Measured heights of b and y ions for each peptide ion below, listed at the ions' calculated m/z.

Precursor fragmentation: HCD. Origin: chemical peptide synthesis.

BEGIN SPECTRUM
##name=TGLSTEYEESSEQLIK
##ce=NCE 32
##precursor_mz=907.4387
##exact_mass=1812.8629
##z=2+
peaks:
• Mz 147.113, y 24, ann y(1)
• Mz 159.076, y 31, ann b(2)
• Mz 260.197, y 23, ann y(2)
• Mz 272.160, y 47, ann b(3)
• Mz 359.193, y 22, ann b(4)
• Mz 373.281, y 19, ann y(3)
• Mz 460.240, y 6, ann b(5)
• Mz 501.340, y 29, ann y(4)
• Mz 589.283, y 9, ann b(6)
• Mz 613.301, y 2, ann y(10)²⁺
• Mz 630.382, y 15, ann y(5)
• Mz 717.414, y 25, ann y(6)
• Mz 752.346, y 5, ann b(7)
• Mz 804.446, y 54, ann y(7)
• Mz 881.389, y 4, ann b(8)
• Mz 933.489, y 56, ann y(8)
• Mz 1010.431, y 3, ann b(9)
• Mz 1062.531, y 72, ann y(9)
• Mz 1097.463, y 1, ann b(10)
• Mz 1225.595, y 100, ann y(10)
• Mz 1354.637, y 43, ann y(11)
• Mz 1441.597, y 2, ann b(13)
• Mz 1455.685, y 36, ann y(12)
• Mz 1542.717, y 35, ann y(13)
END SPECTRUM

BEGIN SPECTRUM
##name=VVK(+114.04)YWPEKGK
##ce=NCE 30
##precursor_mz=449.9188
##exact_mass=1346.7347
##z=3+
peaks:
• Mz 147.113, y 3, ann y(1)
• Mz 199.144, y 15, ann b(2)
• Mz 204.134, y 12, ann y(2)
• Mz 279.666, y 23, ann y(5)²⁺
• Mz 332.229, y 20, ann y(3)
• Mz 372.706, y 1, ann y(6)²⁺
• Mz 395.716, y 2, ann b(5)²⁺
• Mz 441.282, y 5, ann b(3)
• Mz 454.237, y 2, ann y(7)²⁺
• Mz 461.272, y 12, ann y(4)
• Mz 558.325, y 100, ann y(5)
• Mz 575.306, y 21, ann y(8)²⁺
• Mz 604.345, y 5, ann b(4)
• Mz 624.840, y 11, ann y(9)²⁺
• Mz 744.404, y 16, ann y(6)
• Mz 790.425, y 2, ann b(5)
• Mz 907.467, y 12, ann y(7)
END SPECTRUM

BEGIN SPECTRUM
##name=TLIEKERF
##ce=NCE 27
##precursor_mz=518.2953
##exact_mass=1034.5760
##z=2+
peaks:
• Mz 166.086, y 1, ann y(1)
• Mz 215.139, y 67, ann b(2)
• Mz 290.166, y 1, ann y(4)²⁺
• Mz 322.187, y 5, ann y(2)
• Mz 328.223, y 11, ann b(3)
• Mz 354.687, y 2, ann y(5)²⁺
• Mz 411.229, y 89, ann y(6)²⁺
• Mz 435.756, y 12, ann b(7)²⁺
• Mz 451.230, y 13, ann y(3)
• Mz 457.266, y 5, ann b(4)
• Mz 467.771, y 25, ann y(7)²⁺
• Mz 579.325, y 32, ann y(4)
• Mz 708.367, y 74, ann y(5)
• Mz 714.403, y 2, ann b(6)
• Mz 821.452, y 100, ann y(6)
• Mz 934.536, y 2, ann y(7)
END SPECTRUM

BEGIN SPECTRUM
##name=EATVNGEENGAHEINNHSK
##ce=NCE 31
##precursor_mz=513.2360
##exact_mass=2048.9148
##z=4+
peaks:
• Mz 147.113, y 12, ann y(1)
• Mz 201.087, y 13, ann b(2)
• Mz 234.145, y 11, ann y(2)
• Mz 300.148, y 2, ann y(5)²⁺
• Mz 302.135, y 9, ann b(3)
• Mz 326.830, y 3, ann y(8)³⁺
• Mz 356.690, y 4, ann y(6)²⁺
• Mz 369.516, y 2, ann y(10)³⁺
• Mz 371.204, y 6, ann y(3)
• Mz 401.203, y 3, ann b(4)
• Mz 407.530, y 4, ann y(11)³⁺
• Mz 421.212, y 3, ann y(7)²⁺
• Mz 450.545, y 3, ann y(12)³⁺
• Mz 485.247, y 5, ann y(4)
• Mz 489.741, y 21, ann y(8)²⁺
• Mz 515.246, y 2, ann b(5)
• Mz 525.260, y 9, ann y(9)²⁺
• Mz 550.580, y 4, ann y(15)³⁺
• Mz 553.771, y 47, ann y(10)²⁺
• Mz 572.267, y 5, ann b(6)
• Mz 599.290, y 12, ann y(5)
• Mz 610.792, y 64, ann y(11)²⁺
• Mz 617.286, y 5, ann y(17)³⁺
• Mz 675.313, y 100, ann y(12)²⁺
• Mz 701.310, y 3, ann b(7)
• Mz 712.374, y 15, ann y(6)
• Mz 739.835, y 19, ann y(13)²⁺
• Mz 768.345, y 46, ann y(14)²⁺
• Mz 825.367, y 28, ann y(15)²⁺
• Mz 841.416, y 14, ann y(7)
• Mz 978.475, y 9, ann y(8)
• Mz 1106.534, y 3, ann y(10)
END SPECTRUM